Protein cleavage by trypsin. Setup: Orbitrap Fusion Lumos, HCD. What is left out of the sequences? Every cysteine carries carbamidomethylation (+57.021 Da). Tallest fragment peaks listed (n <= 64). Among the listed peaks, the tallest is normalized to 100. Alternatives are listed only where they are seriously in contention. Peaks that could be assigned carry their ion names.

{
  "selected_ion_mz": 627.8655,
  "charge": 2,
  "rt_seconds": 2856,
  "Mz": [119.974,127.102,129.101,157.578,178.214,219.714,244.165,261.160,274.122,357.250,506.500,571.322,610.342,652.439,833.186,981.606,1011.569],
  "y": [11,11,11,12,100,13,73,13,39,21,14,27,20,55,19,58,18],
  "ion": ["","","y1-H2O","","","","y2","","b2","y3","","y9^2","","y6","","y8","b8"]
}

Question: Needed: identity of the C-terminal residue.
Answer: K, that is, lysine.

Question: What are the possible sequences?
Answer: {"ICSK[+114.0429]PVVLPK": "99%"}

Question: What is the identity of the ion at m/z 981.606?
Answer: The peak at m/z 981.606 belongs to y8, i.e. the last 8 residues (SKPVVLPK), charge 1+.

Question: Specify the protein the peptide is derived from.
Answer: DNA-dependent protein kinase catalytic subunit (PRKDC, P78527), residues 490 to 499.

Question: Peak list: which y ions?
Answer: y2, y3, y6, y8 and y9.

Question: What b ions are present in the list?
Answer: b2 and b8.